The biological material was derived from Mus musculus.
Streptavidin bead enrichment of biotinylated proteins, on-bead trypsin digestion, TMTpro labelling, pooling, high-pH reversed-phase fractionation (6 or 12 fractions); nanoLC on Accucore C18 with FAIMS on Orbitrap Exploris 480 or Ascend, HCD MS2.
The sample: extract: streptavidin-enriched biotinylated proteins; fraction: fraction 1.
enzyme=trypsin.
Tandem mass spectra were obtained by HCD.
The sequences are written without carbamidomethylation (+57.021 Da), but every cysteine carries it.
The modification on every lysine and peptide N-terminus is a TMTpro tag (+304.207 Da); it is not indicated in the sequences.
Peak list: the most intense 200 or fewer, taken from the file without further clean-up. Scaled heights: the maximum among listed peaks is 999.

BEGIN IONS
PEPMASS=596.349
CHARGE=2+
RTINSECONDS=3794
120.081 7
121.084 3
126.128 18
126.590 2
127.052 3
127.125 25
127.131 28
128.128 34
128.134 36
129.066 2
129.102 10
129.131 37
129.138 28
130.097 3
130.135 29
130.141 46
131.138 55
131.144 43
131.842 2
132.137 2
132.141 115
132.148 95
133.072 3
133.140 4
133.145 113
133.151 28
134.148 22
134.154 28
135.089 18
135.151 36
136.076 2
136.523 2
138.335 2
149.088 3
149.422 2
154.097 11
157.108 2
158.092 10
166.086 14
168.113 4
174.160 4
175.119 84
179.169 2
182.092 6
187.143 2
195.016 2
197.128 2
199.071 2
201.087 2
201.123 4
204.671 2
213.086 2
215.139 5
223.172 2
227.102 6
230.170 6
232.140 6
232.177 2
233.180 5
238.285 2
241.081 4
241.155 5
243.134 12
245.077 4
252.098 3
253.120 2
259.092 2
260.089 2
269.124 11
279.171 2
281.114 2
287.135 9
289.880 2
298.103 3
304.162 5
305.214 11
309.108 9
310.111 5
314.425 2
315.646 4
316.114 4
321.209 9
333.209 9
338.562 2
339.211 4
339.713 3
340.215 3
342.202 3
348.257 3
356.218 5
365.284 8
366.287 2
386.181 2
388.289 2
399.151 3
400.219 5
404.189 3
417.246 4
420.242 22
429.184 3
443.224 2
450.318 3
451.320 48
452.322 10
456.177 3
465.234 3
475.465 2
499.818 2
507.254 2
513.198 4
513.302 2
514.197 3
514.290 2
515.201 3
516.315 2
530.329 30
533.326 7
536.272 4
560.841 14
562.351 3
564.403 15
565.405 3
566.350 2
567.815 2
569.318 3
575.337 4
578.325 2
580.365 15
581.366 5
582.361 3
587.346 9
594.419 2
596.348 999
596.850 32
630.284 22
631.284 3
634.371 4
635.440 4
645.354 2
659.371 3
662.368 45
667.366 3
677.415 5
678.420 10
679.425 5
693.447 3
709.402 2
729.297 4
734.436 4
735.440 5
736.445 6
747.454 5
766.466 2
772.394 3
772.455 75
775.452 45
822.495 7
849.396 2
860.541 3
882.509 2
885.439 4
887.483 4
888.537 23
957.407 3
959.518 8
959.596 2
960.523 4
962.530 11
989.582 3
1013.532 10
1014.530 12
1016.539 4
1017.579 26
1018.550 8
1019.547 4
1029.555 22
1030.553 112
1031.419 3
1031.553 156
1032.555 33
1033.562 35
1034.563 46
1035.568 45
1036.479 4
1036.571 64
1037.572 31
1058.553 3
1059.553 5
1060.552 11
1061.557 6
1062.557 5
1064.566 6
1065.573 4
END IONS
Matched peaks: y1 = 175.119; y2 = 304.162; y3 = 417.246; y4 = 530.329; y5 = 659.371; y6 = 772.455; b1 = 420.242; b2 = 533.326; b3 = 662.368; b4 = 775.452; b5 = 888.537; b6 = 1017.579; y1-H2O = 157.108; y1-NH3 = 158.092; y2-NH3 = 287.135; y3-NH3 = 400.219; y4-NH3 = 513.302; a3 = 634.371; a4 = 747.454; a5 = 860.541; a6 = 989.582; precursor-H2O++ = 587.346; precursor++ = 596.348; LEL internal = 356.218; cleaved tag = 305.214; tag reporter = 126.128; tag reporter = 127.125; tag reporter = 127.131; tag reporter = 128.128; tag reporter = 128.134; tag reporter = 129.131; tag reporter = 129.138; tag reporter = 130.135; tag reporter = 130.141; tag reporter = 131.138; tag reporter = 131.144; tag reporter = 132.137; tag reporter = 132.141; tag reporter = 132.148; tag reporter = 133.140; tag reporter = 133.145; tag reporter = 133.151; tag reporter = 134.148; tag reporter = 134.154; tag reporter = 135.151; precursor++ iso1 = 596.850
Match: DLELLER
Estimated confidence: firm
Other possibilities: none found
Mods: only the fixed ones | Molecular formula: C46[13C]7H91N11[15N]2O17 | Theoretical neutral mass: 1190.6831 Da | Explained intensity: 65% | Bond coverage: 6 of 6 | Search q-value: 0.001 | Source protein: Son of sevenless homolog 2 (Sos2, Q02384) | Location: 706-712 | Protein's organism: Mus musculus | Order not fixed by the main ion series: none